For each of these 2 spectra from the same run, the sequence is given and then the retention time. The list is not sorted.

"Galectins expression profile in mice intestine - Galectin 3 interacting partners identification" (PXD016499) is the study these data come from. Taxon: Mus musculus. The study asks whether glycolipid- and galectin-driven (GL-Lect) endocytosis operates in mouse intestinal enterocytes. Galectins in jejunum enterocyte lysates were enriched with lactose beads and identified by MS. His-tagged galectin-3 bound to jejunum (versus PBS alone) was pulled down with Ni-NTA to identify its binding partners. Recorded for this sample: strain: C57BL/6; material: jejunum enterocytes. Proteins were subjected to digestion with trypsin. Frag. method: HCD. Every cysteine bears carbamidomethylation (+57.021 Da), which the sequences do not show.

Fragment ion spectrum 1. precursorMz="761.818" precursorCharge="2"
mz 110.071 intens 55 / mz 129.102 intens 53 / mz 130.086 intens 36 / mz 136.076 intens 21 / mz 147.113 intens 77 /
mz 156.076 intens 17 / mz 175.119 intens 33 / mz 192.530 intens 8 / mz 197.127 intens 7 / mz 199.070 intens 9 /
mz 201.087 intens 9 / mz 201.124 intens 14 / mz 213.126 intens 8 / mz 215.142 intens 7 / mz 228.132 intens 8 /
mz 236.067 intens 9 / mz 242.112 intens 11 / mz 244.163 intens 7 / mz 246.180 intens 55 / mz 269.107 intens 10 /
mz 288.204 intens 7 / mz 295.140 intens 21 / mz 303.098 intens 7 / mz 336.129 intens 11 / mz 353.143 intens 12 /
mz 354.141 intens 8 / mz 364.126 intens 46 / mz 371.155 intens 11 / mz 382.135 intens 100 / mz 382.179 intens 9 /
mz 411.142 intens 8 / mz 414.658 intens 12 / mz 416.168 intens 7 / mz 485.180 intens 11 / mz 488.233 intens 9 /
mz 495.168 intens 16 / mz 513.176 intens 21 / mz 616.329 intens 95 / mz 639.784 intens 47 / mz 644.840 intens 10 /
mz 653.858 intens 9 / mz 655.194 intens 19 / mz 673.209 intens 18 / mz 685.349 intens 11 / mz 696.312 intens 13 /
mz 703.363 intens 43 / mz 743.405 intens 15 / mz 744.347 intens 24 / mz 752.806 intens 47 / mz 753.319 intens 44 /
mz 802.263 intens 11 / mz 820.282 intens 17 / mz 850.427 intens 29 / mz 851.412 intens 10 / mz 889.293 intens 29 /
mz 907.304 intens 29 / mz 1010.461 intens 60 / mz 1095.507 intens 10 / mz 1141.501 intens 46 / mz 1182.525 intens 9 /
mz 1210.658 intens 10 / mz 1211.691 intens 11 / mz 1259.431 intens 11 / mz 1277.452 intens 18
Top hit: EN[Deamidated]HMCFSPGSEVK
Conf.: 98%
Peak assignments:
| m/z | ion |
|---|---|
| 110.071 | imm(H) |
| 129.102 | y1-H2O |
| 130.086 | y1-NH3 |
| 147.113 | y1 |
| 242.112 | int(SPG) |
| 246.180 | y2 |
| 269.107 | int(HM) |
| 354.141 | a3 |
| 364.126 | b3-H2O |
| 371.155 | int(PGSE) |
| 382.135 | b3 |
| 485.180 | a4 |
| 495.168 | b4-H2O |
| 513.176 | b4 |
| 616.329 | y6 |
| 639.784 | y11++ |
| 655.194 | b5-H2O |
| 673.209 | b5 |
| 685.349 | y7-H2O |
| 703.363 | y7 |
| 752.806 | p-H2O++ |
| 802.263 | b6-H2O |
| 820.282 | b6 |
| 850.427 | y8 |
| 889.293 | b7-H2O |
| 907.304 | b7 |
| 1010.461 | y9 |
| 1141.501 | y10 |
| 1259.431 | b11-H2O |
| 1277.452 | b11 |
Eluted at 40.3 min

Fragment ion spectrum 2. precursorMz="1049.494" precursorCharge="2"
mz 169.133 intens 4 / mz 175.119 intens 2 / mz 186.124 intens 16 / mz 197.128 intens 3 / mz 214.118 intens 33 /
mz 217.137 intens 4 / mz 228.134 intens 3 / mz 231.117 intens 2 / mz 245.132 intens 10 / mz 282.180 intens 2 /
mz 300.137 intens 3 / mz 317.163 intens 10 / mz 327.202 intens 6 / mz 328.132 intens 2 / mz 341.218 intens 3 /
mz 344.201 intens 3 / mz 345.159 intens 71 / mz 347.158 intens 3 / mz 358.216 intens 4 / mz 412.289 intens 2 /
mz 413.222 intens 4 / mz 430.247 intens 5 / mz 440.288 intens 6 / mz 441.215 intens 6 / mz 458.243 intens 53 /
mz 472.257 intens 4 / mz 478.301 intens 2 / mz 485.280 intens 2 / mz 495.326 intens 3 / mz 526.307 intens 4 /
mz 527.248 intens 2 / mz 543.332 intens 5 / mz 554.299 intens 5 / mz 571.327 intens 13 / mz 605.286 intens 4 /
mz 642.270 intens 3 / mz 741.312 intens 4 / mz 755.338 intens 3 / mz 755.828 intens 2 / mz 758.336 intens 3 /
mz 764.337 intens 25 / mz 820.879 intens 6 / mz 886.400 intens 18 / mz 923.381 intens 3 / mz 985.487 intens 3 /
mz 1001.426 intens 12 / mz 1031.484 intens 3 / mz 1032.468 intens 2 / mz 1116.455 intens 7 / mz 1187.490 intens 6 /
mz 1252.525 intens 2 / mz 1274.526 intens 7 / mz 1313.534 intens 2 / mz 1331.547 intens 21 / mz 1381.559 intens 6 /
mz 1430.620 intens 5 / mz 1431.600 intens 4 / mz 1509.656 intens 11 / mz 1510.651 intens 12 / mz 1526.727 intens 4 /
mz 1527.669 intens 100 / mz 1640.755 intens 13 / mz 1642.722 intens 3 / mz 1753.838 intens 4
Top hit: NVMLLPVGSADDGAH[Oxidation]SQNEK
Conf.: 90%
Peak assignments:
| m/z | ion |
|---|---|
| 169.133 | int(PV-CO) |
| 186.124 | a2 |
| 197.128 | int(PV) |
| 214.118 | b2 |
| 217.137 | int(ML-CO) |
| 231.117 | int(VM) |
| 245.132 | int(ML) |
| 317.163 | a3 |
| 328.132 | b3-NH3 |
| 344.201 | int(VML) |
| 345.159 | b3 |
| 358.216 | int(MLL) |
| 430.247 | a4 |
| 441.215 | b4-NH3 |
| 458.243 | b4 |
| 527.248 | int(PVGSAD) |
| 543.332 | a5 |
| 554.299 | b5-NH3 |
| 571.327 | b5 |
| 605.286 | y5 |
| 741.312 | y6-NH3 |
| 755.338 | y15-H2O++ |
| 755.828 | y15-NH3++ |
| 758.336 | y6 |
| 764.337 | y15++ |
| 820.879 | y16++ |
| 886.400 | y8 |
| 1001.426 | y9 |
| 1116.455 | y10 |
| 1187.490 | y11 |
| 1274.526 | y12 |
| 1313.534 | y13-H2O |
| 1331.547 | y13 |
| 1430.620 | y14 |
| 1509.656 | y15-H2O |
| 1510.651 | y15-NH3 |
| 1527.669 | y15 |
| 1640.755 | y16 |
| 1753.838 | y17 |
Eluted at 65.6 min